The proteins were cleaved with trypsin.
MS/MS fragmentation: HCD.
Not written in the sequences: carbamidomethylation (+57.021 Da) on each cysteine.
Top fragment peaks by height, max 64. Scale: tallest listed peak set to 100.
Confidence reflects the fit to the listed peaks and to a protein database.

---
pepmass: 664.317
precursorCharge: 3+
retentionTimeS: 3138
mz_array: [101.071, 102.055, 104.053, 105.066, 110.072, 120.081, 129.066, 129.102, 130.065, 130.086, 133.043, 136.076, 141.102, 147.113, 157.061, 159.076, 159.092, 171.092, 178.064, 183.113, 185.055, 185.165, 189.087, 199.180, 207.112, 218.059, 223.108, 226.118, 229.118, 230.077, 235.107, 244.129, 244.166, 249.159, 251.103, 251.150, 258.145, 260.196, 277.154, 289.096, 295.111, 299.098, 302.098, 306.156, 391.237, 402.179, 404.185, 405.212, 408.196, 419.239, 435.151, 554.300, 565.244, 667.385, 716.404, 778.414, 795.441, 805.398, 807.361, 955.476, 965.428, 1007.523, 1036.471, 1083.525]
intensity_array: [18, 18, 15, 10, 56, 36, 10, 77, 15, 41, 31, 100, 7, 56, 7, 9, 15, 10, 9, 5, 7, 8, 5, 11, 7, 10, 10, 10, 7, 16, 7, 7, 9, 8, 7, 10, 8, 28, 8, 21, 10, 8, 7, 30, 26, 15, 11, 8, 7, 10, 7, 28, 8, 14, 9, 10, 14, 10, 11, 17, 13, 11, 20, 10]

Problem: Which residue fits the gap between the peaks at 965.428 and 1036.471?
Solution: Observed 71.043, residue mass 71.037, matched to alanine (A).

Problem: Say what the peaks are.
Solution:
imm(Q) 101.071
imm(E) 102.055
imm(M) 104.053
imm(H) 110.072
int GA 129.066
y1-H2O 129.102
y1-NH3 130.086
imm(C(cam)) 133.043
imm(Y) 136.076
a2 141.102
y1 147.113
int TG 159.076
int LY-CO 249.159
int HI 251.150
int IGS 258.145
y2 260.196
int LY 277.154
int CQ 289.096
int YM 295.111
b3 306.156
y3 391.237
int CQL 402.179
b8^2+ 404.185
int QLY 405.212
int LYM 408.196
b4 419.239
y4 554.300
int CQLY 565.244
y5 667.385
y6-NH3 778.414
y6 795.441
b8 807.361
y7 955.476
b10 965.428
b11 1036.471
y9 1083.525

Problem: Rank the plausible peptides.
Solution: PAHIGSEDTGACQLYMLK
Est. probability: 99%

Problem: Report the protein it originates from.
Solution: von Willebrand factor A domain-containing protein 8 (Vwa8, Q8CC88), residues 1295 to 1312.

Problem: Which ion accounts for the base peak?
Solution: m/z 136.076 is due to imm(Y), that is, the immonium ion of tyrosine.

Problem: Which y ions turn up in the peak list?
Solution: y1, y2, y3, y4, y5, y6, y7 and y9.

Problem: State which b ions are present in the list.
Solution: b3, b4, b8, b10 and b11.